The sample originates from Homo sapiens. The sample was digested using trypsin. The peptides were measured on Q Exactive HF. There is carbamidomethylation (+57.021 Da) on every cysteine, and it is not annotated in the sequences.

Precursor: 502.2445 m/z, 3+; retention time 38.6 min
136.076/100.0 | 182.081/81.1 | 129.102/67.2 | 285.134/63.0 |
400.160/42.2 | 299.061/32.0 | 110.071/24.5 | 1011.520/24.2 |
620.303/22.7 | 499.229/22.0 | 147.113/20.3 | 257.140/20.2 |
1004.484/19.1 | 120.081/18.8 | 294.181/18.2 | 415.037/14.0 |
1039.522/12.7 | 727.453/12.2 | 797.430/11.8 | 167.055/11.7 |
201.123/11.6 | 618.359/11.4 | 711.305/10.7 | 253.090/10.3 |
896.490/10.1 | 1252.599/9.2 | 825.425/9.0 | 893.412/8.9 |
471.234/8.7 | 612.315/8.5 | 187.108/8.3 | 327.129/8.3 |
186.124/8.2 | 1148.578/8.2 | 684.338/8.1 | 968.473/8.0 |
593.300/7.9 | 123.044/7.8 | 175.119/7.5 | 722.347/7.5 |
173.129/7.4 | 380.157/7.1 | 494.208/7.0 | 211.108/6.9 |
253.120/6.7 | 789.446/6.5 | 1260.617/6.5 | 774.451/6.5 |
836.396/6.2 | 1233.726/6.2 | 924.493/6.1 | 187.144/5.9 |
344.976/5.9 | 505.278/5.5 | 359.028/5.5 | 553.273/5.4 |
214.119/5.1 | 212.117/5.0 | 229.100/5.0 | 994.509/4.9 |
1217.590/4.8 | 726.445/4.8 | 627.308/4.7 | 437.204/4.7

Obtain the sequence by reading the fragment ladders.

From precursor m/z 502.2445 and charge 3+, the neutral mass comes to 1503.712 Da.

y ladder (C-terminus first), start = water + proton (19.018):
y1 182.081: +163.063 = Y
y2 253.120: +71.039 = A
y4 437.204: +184.084 = perhaps P + S (order unknown)
y5 593.300: +156.096 = R
y6 722.347: +129.047 = E
y7 836.396: +114.049 = N
y8 893.412: +57.016 = G
From the last y ion to the intact peptide (MH+): 611.31 = a gap, not read here

b ions read from the N-terminal end; the starting point is a proton (1.007):
b2 285.134: +284.127 = perhaps F + H (order unknown)
b3 400.160: +115.026 = D
b4 499.229: +99.069 = V
b5 612.315: +113.086 = L/I
b(n) 1252.599: +640.284 = a gap, not read here
(MH+ - H2O) less the final b ion: 234.11 = perhaps A + Y, or F + S, or H + P (order unknown)

Reading, N- to C-terminus: <284.127>DVLGNER<184.084>AY (unresolved stretches are given as masses). Read L as L or I.

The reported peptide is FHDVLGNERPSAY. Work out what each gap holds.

284.127 = FH (calculated 284.127)
184.084 = PS (calculated 184.085)
Total: 1503.711 Da calculated, 1503.712 Da from the precursor.

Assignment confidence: secure, 99%
Assigned peaks: 110.071 -> imm H | 120.081 -> imm F | 136.076 -> imm Y | 182.081 -> y1 | 253.120 -> y2 | 257.140 -> a2 | 285.134 -> b2 | 400.160 -> b3 | 437.204 -> y4 | 471.234 -> a4 | 499.229 -> b4 | 593.300 -> y5 | 612.315 -> b5 | 722.347 -> y6 | 836.396 -> y7 | 893.412 -> y8 | 1252.599 -> b11